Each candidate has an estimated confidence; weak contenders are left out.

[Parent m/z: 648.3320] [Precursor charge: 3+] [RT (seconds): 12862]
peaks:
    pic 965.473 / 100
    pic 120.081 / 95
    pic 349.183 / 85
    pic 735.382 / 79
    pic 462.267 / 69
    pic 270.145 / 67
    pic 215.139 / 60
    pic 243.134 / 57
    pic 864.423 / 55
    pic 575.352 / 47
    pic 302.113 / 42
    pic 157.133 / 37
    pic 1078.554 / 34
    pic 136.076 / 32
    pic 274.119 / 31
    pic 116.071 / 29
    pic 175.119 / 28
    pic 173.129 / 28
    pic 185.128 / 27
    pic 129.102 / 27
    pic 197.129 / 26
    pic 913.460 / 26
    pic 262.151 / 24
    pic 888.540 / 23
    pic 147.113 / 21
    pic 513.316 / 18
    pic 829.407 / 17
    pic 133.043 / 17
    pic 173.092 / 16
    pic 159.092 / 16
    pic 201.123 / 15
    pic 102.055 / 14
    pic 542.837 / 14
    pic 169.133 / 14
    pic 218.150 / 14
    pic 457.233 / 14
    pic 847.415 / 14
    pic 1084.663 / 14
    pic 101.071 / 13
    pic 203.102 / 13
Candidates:
  LEFSTTSVITEC[Carbamidomethyl]LISSR | 99%
Chemical formula: C83H139N21O30S | Monoisotopic mass: 1941.9717 Da | Intensity explained: 61% | Backbone bonds with an ion: 10 of 16 | Protein: Spermatogenesis-associated protein 6 (SPATA6, Q9NWH7) | Taxon: Homo sapiens | Neutral mass: 1941.974 Da | Order taken from the database: L1-E2, F3-V8
Assigned peaks: y1 +R (175.12); y2 +S (262.15); y3 +S (349.18); y4 +I (462.27); y5 +L (575.35); y6 +C[Carbamidomethyl] (735.38); y7 +E (864.42); y8 +T (965.47); y9 +I (1078.55); b2 +LE (243.13); b8-H2O (847.42); a2 (215.14); int(IS-CO) (173.13); int(IS) (201.12); int(TT) (203.10); imm(E) (102.06); imm(F) (120.08); imm(C(cam)) (133.04)

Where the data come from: Biological source: Homo sapiens. Recorded for this sample: material: ejaculated spermatozoa. Proteins were cut into peptides with trypsin. Fragmentation mode: HCD.